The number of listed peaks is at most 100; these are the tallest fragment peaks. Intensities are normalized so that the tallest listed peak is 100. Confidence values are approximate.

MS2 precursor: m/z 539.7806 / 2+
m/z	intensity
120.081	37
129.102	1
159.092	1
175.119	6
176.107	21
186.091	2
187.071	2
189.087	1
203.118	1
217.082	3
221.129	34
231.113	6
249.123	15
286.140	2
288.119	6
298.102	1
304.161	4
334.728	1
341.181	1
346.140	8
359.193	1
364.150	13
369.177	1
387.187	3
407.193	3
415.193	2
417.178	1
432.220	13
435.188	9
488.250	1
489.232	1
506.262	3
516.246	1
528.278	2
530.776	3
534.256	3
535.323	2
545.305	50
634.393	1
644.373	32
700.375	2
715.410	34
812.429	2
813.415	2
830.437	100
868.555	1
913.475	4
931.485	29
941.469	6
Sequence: FTDAVIQER
Match confidence: 99%
Close rivals: -
PTMs: none | Formula: C47H75N13O16 | Calculated mass: 1077.5455 Da | Precursor error: +1.1 ppm | Bonds covered: 8 of 8 | Measured neutral mass: 1077.547 Da
Fragment ions:
ion	m/z
imm F	120.081
y(1)	175.119
DA internal	187.071
TD-CO internal	189.087
TD internal	217.082
a(2)	221.129
b(2)-H2O	231.113
b(2)	249.123
DAV internal	286.140
TDA internal	288.119
y(2)	304.161
b(3)-H2O	346.140
b(3)	364.150
TDAV internal	387.187
a(4)	407.193
y(3)-NH3	415.193
b(4)-H2O	417.178
y(3)	432.220
b(4)	435.188
a(5)	506.262
b(5)-H2O	516.246
y(4)-NH3	528.278
precursor-H2O++	530.776
b(5)	534.256
y(4)	545.305
y(5)	644.373
y(6)	715.410
y(7)-H2O	812.429
y(7)-NH3	813.415
y(7)	830.437
y(8)-H2O	913.475
y(8)	931.485

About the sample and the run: Source species: Homo sapiens. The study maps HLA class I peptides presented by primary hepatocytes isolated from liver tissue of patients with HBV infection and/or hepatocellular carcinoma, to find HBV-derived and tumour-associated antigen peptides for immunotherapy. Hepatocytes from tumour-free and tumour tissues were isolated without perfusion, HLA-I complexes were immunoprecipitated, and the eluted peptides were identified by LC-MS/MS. The sample: extract: HLA-I bound peptides (immunoprecipitation). The peptides were measured without protease digestion. Peptides were fragmented with HCD and the spectra were recorded on Orbitrap Fusion Lumos.